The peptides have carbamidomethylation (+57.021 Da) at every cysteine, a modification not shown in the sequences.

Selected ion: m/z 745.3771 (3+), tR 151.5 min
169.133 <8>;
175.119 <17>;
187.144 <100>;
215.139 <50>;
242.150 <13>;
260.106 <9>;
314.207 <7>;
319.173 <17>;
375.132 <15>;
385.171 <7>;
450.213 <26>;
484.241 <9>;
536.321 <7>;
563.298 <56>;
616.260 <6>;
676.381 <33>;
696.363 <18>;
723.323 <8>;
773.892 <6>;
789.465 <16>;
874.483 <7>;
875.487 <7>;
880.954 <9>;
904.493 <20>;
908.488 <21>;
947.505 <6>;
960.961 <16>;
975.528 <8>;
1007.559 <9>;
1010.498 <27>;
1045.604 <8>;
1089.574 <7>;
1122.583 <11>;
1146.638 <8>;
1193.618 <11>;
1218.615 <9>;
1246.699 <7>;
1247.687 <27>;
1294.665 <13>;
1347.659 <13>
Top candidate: TIVCDVAKEENADLIIMGSR [0.99]
Modified residues: only the fixed ones; Chemical formula: C93H160N26O33S2; Calculated monoisotopic mass: 2233.1083 Da; Matched intensity: 69%; Cleavages seen: 15 of 19; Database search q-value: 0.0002; Observed mass: 2233.109 Da
Peak labels:
- y1, 175.119
- y3, 319.173
- y4, 450.213
- y5, 563.298
- y6, 676.381
- y7, 789.465
- y8, 904.493
- y9, 975.528
- y10, 1089.574
- y11, 1218.615
- y12, 1347.659
- y14 2+, 773.892
- y16 2+, 880.954
- y17 2+, 960.961
- y18 2+, 1010.498
- b2, 215.139
- b3, 314.207
- a2, 187.144
- internal VC, 260.106
- internal VCD, 375.132

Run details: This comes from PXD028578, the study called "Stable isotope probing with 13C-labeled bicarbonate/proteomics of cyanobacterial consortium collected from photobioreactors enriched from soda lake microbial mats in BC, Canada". Biological source: Phormidium sp. OSCR. Conditions of this sample: material: cell pellet; treatment: 13C-bicarbonate (2% 13C); setting: stirred photobioreactor, 16:8 h light:dark. The proteins had been digested by trypsin. Recorded with HCD fragmentation (instrument: Q Exactive).